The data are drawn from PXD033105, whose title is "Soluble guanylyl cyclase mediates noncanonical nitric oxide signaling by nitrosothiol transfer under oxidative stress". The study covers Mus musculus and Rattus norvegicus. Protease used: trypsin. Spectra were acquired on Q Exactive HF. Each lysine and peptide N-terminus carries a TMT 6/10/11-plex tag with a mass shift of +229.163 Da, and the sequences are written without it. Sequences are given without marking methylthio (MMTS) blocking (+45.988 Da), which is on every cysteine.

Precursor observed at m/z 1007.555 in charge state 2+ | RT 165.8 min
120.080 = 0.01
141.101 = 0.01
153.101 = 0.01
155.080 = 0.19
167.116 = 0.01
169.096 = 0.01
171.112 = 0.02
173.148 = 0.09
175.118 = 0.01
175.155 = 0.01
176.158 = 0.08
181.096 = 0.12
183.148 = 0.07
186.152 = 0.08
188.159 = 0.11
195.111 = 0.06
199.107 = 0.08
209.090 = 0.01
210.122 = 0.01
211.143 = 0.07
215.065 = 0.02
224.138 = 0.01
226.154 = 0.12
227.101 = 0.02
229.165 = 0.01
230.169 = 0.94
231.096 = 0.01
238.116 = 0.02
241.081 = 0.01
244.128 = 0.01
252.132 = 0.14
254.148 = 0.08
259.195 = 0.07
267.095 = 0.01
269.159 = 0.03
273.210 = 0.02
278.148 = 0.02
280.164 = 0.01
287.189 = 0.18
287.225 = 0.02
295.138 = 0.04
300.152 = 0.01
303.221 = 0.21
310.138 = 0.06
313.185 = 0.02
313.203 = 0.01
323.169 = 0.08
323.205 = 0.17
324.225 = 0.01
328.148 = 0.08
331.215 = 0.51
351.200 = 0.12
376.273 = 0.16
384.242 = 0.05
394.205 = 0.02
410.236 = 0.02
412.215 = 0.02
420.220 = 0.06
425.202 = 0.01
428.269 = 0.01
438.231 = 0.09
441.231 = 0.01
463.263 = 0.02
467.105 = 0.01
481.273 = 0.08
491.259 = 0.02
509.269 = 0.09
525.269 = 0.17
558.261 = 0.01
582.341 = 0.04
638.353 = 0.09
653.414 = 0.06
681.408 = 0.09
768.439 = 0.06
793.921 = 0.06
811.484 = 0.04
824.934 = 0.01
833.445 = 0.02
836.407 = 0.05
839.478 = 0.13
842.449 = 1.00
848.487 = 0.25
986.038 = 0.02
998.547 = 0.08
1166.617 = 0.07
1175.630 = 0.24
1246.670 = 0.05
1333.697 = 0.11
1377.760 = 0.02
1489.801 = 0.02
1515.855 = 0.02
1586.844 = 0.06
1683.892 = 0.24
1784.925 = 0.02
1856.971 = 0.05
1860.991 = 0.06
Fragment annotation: y14++ (842.449), tag ion (230.169), b1 (331.215), y5 (848.487), y14 (1683.892), y8 (1175.630), a1 (303.221), int. PG (155.080), y2 (525.269), y1 (376.273), int. PPG (252.132), b7 (839.478), int. PT-H2O (181.096), int. PPGV (351.200), y10 (1333.697), b5 (681.408), y3 (638.353), int. PPGVS (438.231), int. PPGVSA (509.269), int. PT (199.107), int. PTE (328.148), int. PGV (254.148), precursor-H2O++ (998.547), int. PL (211.143), b10 (1166.617), int. PL-CO (183.148), y13 (1586.844), a5 (653.414), y13++ (793.921), b6 (768.439), int. PTE-H2O (310.138), int. PP (195.111), y9 (1246.670), a7 (811.484), b4 (582.341), int. PT-CO (171.112), y14-H2O++ (833.445), int. EP (227.101), int. PGVSA (412.215), int. PTEP (425.202), int. EP-H2O (209.090), b2 (428.269), int. TEPL (441.231), int. AP (169.096), int. PLL (324.225), int. TE (231.096), int. AP-CO (141.101), int. GVS (244.128), int. PP-CO (167.116)
Likeliest peptide: TPPGVSAPTEPLLCK - 0.99
Molecular formula: C84[13C]8H154N18[15N]2O25S2; Backbone bonds with an ion: 10 of 14